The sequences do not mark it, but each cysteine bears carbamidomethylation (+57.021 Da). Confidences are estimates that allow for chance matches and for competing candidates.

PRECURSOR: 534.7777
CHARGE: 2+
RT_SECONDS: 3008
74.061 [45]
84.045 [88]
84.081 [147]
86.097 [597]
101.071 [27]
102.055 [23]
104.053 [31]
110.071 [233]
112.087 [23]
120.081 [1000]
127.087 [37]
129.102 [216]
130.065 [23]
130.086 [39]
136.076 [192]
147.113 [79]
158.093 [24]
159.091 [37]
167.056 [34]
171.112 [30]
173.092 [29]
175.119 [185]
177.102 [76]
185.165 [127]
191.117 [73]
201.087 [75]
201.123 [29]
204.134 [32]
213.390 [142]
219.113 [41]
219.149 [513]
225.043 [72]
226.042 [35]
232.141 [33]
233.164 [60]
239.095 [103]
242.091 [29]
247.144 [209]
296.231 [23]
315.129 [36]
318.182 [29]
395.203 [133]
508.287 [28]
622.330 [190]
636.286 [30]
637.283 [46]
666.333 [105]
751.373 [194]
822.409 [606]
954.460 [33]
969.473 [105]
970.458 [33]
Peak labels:
  175.119 y1
  232.141 y2
  395.203 y3
  508.287 y4
  622.330 y5
  751.373 y6
  822.409 y7
  969.473 y8
  247.144 b2
  318.182 b3
  158.093 y1-NH3
  219.149 a2
  173.092 AE-CO internal
  191.117 FA-CO internal
  201.087 AE internal
  219.113 FA internal
  315.129 AEN internal
  84.045 imm E-H2O
  86.097 imm L/I
  102.055 imm E
  112.087 imm R-NH3
  120.081 imm F
  136.076 imm Y
Best hit: VFAENLYGR (prob. 99%)
Mods: none
Elemental formula: C49H73N13O14
Calculated mass: 1067.5400 Da
Error: +0.8 ppm
Share of listed intensity explained: 69%
Bonds covered: 8 of 8
Species: Dreissena polymorpha
Observed mass: 1067.541 Da

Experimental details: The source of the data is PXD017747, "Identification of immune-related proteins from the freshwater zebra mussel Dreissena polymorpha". This sample is of Dreissena polymorpha origin. The peptides come from proteins digested with trypsin. The mass spectrometer was Q Exactive HF.